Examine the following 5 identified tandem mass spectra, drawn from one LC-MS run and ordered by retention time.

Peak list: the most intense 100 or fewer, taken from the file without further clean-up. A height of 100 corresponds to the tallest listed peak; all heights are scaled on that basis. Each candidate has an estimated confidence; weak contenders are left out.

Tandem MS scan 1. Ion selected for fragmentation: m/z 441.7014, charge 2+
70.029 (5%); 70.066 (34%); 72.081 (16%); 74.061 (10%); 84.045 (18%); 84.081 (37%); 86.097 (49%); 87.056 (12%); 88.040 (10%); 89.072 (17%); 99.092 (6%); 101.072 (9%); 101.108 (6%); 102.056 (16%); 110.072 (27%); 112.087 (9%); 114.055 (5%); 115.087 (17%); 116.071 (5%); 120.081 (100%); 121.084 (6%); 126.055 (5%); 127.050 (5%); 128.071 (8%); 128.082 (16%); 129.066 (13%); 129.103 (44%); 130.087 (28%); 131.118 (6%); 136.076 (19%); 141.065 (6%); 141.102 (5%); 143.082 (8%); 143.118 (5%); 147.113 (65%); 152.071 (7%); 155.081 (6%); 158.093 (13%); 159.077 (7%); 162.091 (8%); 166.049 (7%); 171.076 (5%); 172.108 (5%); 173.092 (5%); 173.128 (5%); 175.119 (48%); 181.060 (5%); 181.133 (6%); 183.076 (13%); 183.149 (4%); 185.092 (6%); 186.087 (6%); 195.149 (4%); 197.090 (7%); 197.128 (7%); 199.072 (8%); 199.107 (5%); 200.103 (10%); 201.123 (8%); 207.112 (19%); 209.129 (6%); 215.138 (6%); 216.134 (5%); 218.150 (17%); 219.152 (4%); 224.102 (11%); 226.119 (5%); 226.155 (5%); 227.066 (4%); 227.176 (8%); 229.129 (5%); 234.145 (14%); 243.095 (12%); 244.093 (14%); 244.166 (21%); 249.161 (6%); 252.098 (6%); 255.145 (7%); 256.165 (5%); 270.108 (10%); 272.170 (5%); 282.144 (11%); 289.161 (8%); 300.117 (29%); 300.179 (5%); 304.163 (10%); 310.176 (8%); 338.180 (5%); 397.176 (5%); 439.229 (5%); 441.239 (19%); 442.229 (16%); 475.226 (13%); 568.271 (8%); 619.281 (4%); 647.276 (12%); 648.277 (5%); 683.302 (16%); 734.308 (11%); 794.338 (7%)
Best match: AQDETYR
ID confidence: 90%
Could also be: none found
PTMs: none; Intensity explained: 18%; Protein match: Spectrin beta chain (unc-70, E0AHA7); Taxon: Caenorhabditis elegans; Observed mass: 881.388 Da; Residues the ladder does not order: A1-Q2
Peak assignments:
74.061	imm(T)
84.045	imm(E-H2O)
88.040	imm(D)
101.072	imm(Q)
102.056	imm(E)
112.087	imm(R-NH3)
136.076	imm(Y)
158.093	y1-NH3
172.108	a2
175.119	y1
183.076	b2-NH3
200.103	b2
338.180	y2
397.176	y6-H2O++
439.229	y3
568.271	y4
683.302	y5
794.338	y6-NH3

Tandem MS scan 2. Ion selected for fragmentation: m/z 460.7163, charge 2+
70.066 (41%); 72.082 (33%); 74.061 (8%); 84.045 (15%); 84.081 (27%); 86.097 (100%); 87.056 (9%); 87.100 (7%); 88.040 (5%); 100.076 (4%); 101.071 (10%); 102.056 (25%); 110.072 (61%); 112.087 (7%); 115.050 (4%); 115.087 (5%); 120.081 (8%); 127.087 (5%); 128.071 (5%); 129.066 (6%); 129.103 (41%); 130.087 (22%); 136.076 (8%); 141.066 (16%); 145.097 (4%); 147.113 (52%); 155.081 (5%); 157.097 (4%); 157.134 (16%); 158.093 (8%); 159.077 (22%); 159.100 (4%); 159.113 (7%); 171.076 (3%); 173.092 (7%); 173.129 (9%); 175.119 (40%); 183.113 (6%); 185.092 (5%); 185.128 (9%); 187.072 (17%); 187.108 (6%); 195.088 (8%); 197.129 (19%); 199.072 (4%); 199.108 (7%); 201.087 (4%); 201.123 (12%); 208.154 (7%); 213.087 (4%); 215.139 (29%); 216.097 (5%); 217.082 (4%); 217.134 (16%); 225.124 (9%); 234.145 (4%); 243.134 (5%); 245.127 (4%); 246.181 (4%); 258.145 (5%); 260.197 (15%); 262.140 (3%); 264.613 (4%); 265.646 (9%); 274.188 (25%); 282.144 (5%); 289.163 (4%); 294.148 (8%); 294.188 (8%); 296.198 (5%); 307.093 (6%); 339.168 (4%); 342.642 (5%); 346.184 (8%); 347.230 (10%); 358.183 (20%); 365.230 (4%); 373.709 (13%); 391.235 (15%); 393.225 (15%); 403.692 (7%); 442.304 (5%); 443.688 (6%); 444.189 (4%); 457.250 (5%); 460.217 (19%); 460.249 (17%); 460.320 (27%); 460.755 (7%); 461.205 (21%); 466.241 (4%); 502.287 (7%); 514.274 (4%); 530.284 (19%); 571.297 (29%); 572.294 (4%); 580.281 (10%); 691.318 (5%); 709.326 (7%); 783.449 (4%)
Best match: NPENSGFR
ID confidence: 90%
Could also be: none found
PTMs: none; Intensity explained: 15%; Protein match: Vesicle-fusing ATPase (nsf-1, Q94392); Taxon: Caenorhabditis elegans; Observed mass: 919.418 Da; Residues the ladder does not order: S5-F7
Peak assignments:
70.066	imm(P)
84.045	imm(E-H2O)
87.056	a1
102.056	imm(E)
112.087	imm(R-NH3)
120.081	imm(F)
158.093	y1-NH3
175.119	y1
403.692	y7++
466.241	y4
580.281	y5
691.318	y6-H2O
709.326	y6

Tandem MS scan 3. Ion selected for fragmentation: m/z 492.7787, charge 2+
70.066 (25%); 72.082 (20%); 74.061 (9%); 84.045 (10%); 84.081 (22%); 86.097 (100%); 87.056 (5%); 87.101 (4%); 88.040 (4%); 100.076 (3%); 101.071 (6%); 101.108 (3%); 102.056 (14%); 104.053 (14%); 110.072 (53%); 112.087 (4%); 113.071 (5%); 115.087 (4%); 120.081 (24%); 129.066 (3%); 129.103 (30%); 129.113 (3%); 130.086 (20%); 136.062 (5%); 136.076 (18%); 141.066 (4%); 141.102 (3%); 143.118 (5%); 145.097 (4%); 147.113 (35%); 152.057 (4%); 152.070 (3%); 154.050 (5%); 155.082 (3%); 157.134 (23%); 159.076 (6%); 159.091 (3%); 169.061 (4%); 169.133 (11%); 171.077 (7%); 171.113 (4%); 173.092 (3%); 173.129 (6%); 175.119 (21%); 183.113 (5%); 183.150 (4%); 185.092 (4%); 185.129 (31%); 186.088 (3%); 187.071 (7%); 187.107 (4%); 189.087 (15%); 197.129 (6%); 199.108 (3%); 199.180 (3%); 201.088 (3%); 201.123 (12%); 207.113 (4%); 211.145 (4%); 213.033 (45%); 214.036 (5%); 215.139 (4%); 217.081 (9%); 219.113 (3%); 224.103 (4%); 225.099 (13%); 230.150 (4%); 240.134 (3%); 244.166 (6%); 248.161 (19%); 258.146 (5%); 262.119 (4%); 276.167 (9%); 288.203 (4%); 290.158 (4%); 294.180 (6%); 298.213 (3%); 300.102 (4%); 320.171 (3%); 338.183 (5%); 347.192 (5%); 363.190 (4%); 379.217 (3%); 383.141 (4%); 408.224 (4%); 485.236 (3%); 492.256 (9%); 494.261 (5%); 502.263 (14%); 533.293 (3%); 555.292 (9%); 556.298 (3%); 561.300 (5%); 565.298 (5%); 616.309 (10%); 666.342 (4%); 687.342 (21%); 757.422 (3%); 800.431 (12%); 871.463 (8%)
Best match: IAIANPETR
ID confidence: 99%
Could also be: none found
PTMs: none; Intensity explained: 34%; Protein match: DMAP1-binding domain-containing protein (dip-2, A0A061AD00); Taxon: Caenorhabditis elegans; Observed mass: 983.543 Da; Residues the ladder does not order: P6-E7
Peak assignments:
70.066	imm(P)
74.061	imm(T)
84.045	imm(E-H2O)
86.097	imm(L/I)
87.056	imm(N)
87.101	imm(L/I) iso1
102.056	imm(E)
112.087	imm(R-NH3)
129.113	imm(R)
157.134	a2
175.119	y1
185.129	b2
276.167	y2
298.213	b3
485.236	y4-NH3
502.263	y4
616.309	y5
687.342	y6
800.431	y7
871.463	y8

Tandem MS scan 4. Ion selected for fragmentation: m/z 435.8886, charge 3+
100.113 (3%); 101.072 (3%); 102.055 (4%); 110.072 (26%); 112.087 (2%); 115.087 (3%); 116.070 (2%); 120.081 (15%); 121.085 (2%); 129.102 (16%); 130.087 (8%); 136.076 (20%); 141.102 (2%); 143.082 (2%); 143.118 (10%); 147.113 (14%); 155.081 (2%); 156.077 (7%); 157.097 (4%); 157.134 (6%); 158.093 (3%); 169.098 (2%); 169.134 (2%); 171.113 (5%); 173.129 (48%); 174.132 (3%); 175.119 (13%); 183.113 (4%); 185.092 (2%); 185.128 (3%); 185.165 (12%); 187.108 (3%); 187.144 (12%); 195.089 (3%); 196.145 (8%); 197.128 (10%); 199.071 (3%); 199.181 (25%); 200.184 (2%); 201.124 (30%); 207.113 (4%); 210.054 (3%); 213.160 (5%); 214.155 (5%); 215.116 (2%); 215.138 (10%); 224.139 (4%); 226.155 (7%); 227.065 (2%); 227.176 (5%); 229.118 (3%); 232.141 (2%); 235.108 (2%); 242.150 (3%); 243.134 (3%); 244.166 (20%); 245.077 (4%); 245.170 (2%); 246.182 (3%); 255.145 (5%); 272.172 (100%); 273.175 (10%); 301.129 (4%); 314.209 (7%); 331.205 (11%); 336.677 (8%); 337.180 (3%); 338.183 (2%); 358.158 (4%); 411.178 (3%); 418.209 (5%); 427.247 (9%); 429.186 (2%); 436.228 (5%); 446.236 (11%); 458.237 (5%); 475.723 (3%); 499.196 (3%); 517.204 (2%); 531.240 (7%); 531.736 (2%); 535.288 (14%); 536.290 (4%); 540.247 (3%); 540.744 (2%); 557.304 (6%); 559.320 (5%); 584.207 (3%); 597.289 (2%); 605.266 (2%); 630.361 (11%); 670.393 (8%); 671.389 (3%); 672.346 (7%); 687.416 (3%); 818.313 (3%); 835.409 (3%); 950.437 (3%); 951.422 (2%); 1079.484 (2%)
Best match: IIEDYHGFSPK
ID confidence: 99%
Could also be: none found
PTMs: none; Intensity explained: 32%; Observed mass: 1304.644 Da; Residues the ladder does not order: G7-S9
Peak assignments:
102.055	imm(E)
110.072	imm(H)
120.081	imm(F)
121.085	imm(F) iso1
129.102	y1-H2O
130.087	y1-NH3
136.076	imm(Y)
147.113	y1
157.097	y3-H2O++
199.181	a2
200.184	a2 iso1
226.155	y2-H2O
227.176	b2
244.166	y2
245.170	y2 iso1
336.677	y6++
337.180	y6++ iso1
418.209	y7++
429.186	int HGFS
475.723	y8++
531.240	y9-H2O++
531.736	y9-H2O++ iso1
535.288	y5
536.290	y5 iso1
540.247	y9++
540.744	y9++ iso1
672.346	y6
835.409	y7
950.437	y8
1079.484	y9

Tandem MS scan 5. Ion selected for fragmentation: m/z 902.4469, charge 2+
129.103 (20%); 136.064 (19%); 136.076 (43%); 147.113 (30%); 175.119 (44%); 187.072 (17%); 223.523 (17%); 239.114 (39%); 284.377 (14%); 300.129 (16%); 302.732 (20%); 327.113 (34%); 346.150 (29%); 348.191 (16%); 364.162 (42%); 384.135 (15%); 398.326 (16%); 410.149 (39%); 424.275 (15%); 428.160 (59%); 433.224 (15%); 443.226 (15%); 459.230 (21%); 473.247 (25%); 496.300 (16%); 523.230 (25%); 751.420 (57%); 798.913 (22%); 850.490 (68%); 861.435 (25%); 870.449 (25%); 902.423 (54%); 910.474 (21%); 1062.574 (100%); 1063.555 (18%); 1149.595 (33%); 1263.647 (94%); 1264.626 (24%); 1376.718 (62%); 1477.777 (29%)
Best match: (+42.01)-M(+15.99)HTINSPDVPSAHAIR
ID confidence: 99%
Could also be: none found
PTMs: acetylation on the N-terminus and oxidation on M1; Intensity explained: 61%; Protein match: Probable galaptin lec-8 (lec-8, Q09610); Taxon: Caenorhabditis elegans; Observed mass: 1802.879 Da; Residues the ladder does not order: M1-H2, P7-D8, P10-A12, H13-I15
Peak assignments:
175.119	y1
239.114	int HT
327.113	b2
364.162	b3-CH4SO
410.149	b3-H2O
428.160	b3
496.300	y4
523.230	b4-H2O
751.420	y7
798.913	y15-H2O++
850.490	y8
870.449	precursor-CH4SO++
1062.574	y10
1149.595	y11
1263.647	y12
1376.718	y13
1477.777	y14

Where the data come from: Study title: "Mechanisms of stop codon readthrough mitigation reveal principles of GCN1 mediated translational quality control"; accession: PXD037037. The study covers Caenorhabditis elegans and Homo sapiens. Peptides were produced with trypsin as the protease. Acquired on Q Exactive HF with HCD.